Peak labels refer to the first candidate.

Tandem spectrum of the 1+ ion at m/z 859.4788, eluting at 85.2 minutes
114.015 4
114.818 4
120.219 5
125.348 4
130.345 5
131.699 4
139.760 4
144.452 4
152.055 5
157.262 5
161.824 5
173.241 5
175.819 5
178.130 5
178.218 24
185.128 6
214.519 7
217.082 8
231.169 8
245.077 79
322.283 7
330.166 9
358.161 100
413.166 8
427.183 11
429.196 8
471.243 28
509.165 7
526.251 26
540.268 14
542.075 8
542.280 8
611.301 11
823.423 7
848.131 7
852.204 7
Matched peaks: y2 at 231.169 | b2 at 245.077 | b3 at 358.161 | b4 at 471.243 | b5 at 542.280 | b6-H2O at 611.301 | a2 at 217.082 | a3 at 330.166 | internal LA at 185.128
Leading candidate: DEILASVL (prob. 75%); or LEDLASLV (prob. 20%)
The fragments do not clearly separate these candidates.
Precursor neutral mass: 858.472 Da

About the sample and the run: Sample origin: Homo sapiens. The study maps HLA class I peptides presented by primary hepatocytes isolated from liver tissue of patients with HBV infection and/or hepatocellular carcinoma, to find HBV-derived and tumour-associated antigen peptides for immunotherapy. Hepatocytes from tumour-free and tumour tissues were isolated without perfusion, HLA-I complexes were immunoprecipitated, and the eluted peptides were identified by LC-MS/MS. The peptides were analyzed without enzymatic digestion. Fragment spectra were generated by HCD and measured on Orbitrap Fusion Lumos.